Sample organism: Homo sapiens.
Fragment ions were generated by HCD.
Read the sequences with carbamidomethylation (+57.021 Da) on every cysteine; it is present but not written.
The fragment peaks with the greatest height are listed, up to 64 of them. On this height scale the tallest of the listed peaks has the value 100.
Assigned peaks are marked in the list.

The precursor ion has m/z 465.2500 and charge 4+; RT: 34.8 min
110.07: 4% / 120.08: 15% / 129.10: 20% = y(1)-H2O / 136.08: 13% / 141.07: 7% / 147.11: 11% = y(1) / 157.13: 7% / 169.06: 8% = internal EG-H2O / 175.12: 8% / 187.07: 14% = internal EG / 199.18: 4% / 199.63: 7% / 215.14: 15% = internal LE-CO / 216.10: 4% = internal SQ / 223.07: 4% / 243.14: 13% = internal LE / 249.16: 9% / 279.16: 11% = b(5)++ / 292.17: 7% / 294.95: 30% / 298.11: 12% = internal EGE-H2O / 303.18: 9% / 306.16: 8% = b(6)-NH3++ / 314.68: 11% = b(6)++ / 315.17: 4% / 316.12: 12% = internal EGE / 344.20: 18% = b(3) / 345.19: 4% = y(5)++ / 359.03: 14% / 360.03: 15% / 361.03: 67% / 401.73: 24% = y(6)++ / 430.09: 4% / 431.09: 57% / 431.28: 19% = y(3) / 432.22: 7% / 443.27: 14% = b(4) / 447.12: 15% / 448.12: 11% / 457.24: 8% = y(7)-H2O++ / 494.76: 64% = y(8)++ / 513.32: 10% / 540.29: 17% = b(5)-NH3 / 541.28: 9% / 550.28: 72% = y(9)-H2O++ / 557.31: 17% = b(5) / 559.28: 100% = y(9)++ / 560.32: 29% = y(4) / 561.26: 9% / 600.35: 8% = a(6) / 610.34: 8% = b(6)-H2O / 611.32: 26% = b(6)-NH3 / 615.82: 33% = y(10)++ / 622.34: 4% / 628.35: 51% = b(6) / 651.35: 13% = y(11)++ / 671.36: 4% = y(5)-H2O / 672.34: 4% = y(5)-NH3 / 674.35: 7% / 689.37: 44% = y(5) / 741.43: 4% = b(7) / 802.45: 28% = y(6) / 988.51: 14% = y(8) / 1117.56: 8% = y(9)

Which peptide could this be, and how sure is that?
KSQVNALEGELEEQRK 0.99

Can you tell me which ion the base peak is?
m/z 559.28 represents y(9)++, namely the last 9 residues (EGELEEQRK), charge 2+.

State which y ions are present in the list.
y1, y3, y4, y5, y6, y8, y9, y10 and y11.

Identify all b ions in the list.
b3, b4, b5, b6 and b7.

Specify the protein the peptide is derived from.
Huntingtin-interacting protein 1-related protein (HIP1R, O75146), residues 385 to 400.